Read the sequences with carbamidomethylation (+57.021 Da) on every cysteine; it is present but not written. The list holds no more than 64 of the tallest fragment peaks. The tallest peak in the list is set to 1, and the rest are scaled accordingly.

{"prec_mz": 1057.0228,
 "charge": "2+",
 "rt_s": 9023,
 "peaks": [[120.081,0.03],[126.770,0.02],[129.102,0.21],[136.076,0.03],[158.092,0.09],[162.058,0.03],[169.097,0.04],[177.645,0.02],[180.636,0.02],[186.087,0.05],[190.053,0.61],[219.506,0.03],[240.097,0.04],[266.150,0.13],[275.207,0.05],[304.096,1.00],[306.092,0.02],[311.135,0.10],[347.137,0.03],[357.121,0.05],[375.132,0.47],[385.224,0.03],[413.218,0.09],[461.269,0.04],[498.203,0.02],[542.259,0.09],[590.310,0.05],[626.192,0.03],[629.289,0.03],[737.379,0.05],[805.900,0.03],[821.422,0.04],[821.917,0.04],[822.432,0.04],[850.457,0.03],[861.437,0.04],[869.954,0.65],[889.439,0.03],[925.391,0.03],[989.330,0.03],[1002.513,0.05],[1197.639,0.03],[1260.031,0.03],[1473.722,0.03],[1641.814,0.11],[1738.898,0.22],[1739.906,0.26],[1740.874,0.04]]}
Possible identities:
1) [Acetyl]-M[Oxidation]NAPPAFESFLLFEGEKK 99%
Share of listed intensity explained: 87%
Bond coverage: 10 of 17
Source protein: DNA-directed RNA polymerase II subunit RPB11-a (POLR2J, P52435)
Order not fixed by the main ion series: P5-E8, S9-L11, G15-E16
Peak identities: 120.081 (imm(F)), 129.102 (y1-H2O), 158.092 (int(NA-CO)), 162.058 (a1), 169.097 (int(AP)), 186.087 (int(NA)), 190.053 (b1), 240.097 (b2-CH4SO), 266.150 (int(APP)), 275.207 (y2), 304.096 (b2), 311.135 (b3-CH4SO), 347.137 (a3), 357.121 (b3-H2O), 375.132 (b3), 413.218 (int(PPAF)), 461.269 (y4), 542.259 (int(PPAFE)), 590.310 (y5), 629.289 (int(PPAFES)), 737.379 (y6), 821.422 (y14(2+)), 821.917 (y14(2+) M+1), 850.457 (y7), 861.437 (y15-NH3(2+)), 869.954 (y15(2+)), 1197.639 (y10), 1738.898 (y15), 1739.906 (y15 M+1)

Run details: The sample comes from Homo sapiens. Experimental condition: strain: primary erythroid progenitor (CFU-E) cells; material: whole cell lysate; clinical group: healthy donor; treatment: unstimulated, growth factor deprived; method: label-free LC-MS/MS, Q Exactive. Cleaved with trypsin. Peptides were fragmented with HCD.